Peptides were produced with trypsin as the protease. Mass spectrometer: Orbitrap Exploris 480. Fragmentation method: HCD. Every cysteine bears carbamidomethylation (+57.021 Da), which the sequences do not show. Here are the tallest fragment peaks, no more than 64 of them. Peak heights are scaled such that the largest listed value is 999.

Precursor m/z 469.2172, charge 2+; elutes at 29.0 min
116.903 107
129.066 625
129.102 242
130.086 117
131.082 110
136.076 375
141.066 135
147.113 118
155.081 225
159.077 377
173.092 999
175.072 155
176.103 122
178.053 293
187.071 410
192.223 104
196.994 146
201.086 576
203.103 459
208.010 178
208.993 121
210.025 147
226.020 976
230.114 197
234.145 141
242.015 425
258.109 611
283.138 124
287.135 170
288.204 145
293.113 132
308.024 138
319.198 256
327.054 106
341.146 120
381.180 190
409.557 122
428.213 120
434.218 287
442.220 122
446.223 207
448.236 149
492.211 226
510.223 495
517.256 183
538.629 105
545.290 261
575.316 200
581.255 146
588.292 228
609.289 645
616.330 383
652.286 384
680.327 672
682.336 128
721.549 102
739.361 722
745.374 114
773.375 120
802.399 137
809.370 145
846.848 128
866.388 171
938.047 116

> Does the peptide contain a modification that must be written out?
Yes. The peptide carries the following: oxidation on M7.

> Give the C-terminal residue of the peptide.
Lysine, i.e. K.

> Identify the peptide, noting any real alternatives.
AGEAVEM(+15.99)SK
Reliability: 0.99
Other candidates: nothing close

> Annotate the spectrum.
129.066: b2, 129.102: y1-H2O, 130.086: y1-NH3, 147.113: y1, 230.114: a3, 234.145: y2, 258.109: b3, 381.180: y3, 428.213: b5, 446.223: y4-CH4SO, 492.211: y4-H2O, 510.223: y4, 545.290: y5-CH4SO, 609.289: y5, 616.330: y6-CH4SO, 680.327: y6, 745.374: y7-CH4SO, 809.370: y7, 866.388: y8

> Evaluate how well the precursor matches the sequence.
The calculated m/z comes out at 469.2184, for an error of -2.6 ppm.